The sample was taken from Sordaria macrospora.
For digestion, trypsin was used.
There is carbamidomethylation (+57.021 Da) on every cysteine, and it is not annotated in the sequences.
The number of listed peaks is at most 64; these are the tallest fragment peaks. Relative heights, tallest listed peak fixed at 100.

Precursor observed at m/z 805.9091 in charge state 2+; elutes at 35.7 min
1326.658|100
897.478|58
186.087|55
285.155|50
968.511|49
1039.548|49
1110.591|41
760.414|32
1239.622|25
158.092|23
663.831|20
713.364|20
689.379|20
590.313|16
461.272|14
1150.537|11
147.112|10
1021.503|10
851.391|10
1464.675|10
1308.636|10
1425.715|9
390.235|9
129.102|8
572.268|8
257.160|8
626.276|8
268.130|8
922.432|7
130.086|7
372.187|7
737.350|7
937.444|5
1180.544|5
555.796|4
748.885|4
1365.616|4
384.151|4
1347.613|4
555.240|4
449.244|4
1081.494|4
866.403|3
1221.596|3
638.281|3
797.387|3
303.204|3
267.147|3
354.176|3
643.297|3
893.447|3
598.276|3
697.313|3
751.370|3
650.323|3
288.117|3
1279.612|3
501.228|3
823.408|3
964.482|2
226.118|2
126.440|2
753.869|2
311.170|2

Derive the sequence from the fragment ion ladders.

Precursor m/z 805.9091, charge 2+, neutral mass 1609.804 Da.

With water plus a proton (19.018) as the starting point, the y ladder from the C-terminus reads:
y1 147.112: +128.094 = K
y? 303.204: +156.092 = a gap, perhaps R, or G + V
y? 390.235: +87.031 = S
y? 461.272: +71.037 = A
y? 590.313: +129.041 = E
y? 689.379: +99.066 = V
y? 760.414: +71.035 = A
y? 897.478: +137.064 = H
y? 968.511: +71.033 = A
y? 1039.548: +71.037 = A
y? 1110.591: +71.043 = A
y? 1239.622: +129.031 = E
y? 1326.658: +87.036 = S
y? 1425.715: +99.057 = V
Delta mass, final y ion to intact peptide (MH+): 185.10 = a gap, perhaps A + N, or G + Q

b ladder from the N-terminus, baseline proton = 1.007:
b2 186.087: +185.080 = a gap, perhaps A + N, or G + Q
b3 285.155: +99.068 = V
b4 372.187: +87.032 = S
b5 501.228: +129.041 = E
b6 572.268: +71.040 = A
b7 643.297: +71.029 = A
b9 851.391: +208.094 = a gap, perhaps A + H
b10 922.432: +71.041 = A
b11 1021.503: +99.071 = V
b12 1150.537: +129.034 = E
b? 1365.616: +215.079 = a gap, perhaps N + T, or Q + S
Remaining mass between the last b ion and MH+ - H2O: 227.18 = a gap, not read here

Joining the ladders at b 1365.616 and y 303.204: 57.00 = G
Joining the ladders at b 1365.616 and y 147.112: 99.09 = V

What the steps support is (185.080 Da)VSEAAAHAVEASGVK; they leave the rest open.

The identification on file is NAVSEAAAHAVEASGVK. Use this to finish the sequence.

NA accounts for the 185.080 gap (calc. 185.080).
Whole peptide: calculated 1609.806 Da, measured 1609.804.

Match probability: 99%
Peak annotations: y14 1326.658, y9 897.478, b2 186.087, b3 285.155, y10 968.511, y11 1039.548, y12 1110.591, y8 760.414, y13 1239.622, a2 158.092, y14^2 663.831, y15^2 713.364, y7 689.379, y6 590.313, y5 461.272, b12 1150.537, y1 147.112, b11 1021.503, b9 851.391, b14 1308.636, y15 1425.715, y4 390.235, y1-H2O 129.102, b6 572.268, a3 257.160, b7-NH3 626.276, b3-NH3 268.130, b10 922.432, y1-NH3 130.086, b4 372.187, y12^2 555.796, y16^2 748.885, b15 1365.616, b15-H2O 1347.613, b6-NH3 555.240, y9^2 449.244, b13 1221.596, precursor-NH3^2 797.387, y3 303.204, b3-H2O 267.147, b4-H2O 354.176, b7 643.297, b8-NH3 697.313, internal-SEA 288.117, b5 501.228